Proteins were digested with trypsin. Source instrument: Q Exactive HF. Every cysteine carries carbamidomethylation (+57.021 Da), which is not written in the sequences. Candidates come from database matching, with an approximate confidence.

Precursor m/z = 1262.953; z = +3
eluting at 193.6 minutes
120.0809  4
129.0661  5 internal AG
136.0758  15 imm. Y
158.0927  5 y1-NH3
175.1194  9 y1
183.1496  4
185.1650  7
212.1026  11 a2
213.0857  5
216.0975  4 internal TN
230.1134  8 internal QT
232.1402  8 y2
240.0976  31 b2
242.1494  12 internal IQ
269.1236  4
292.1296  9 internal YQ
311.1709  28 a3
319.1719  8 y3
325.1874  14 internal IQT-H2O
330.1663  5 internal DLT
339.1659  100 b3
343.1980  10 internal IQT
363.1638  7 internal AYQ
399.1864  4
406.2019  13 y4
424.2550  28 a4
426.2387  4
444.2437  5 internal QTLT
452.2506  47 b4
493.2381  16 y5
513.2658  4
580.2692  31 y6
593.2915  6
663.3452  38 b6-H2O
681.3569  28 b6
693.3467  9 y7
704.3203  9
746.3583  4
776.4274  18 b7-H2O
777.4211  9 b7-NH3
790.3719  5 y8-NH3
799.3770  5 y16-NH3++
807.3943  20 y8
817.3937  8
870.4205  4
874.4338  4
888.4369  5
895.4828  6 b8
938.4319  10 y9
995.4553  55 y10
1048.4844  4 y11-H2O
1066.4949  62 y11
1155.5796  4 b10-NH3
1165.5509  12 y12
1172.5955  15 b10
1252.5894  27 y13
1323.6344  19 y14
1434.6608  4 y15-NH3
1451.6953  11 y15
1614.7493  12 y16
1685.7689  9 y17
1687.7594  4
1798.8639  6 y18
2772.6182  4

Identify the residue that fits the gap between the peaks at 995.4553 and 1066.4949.
It works out to 71.0396, which fits alanine (A) (residue mass 71.0371).

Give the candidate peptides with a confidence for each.
* [Gln->pyro-Glu]-QQVIQTLTNYLADLTSSELAYQASVAGMNISSSSGR, 99%

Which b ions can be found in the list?
b2, b3, b4, b6, b8 and b10.

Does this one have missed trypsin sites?
Zero.

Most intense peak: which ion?
It is b3 at m/z 339.1659: the first 3 residues (QQV), charge 1+.

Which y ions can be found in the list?
y1, y2, y3, y4, y5, y6, y7, y8, y9, y10, y11, y12, y13, y14, y15, y16, y17 and y18.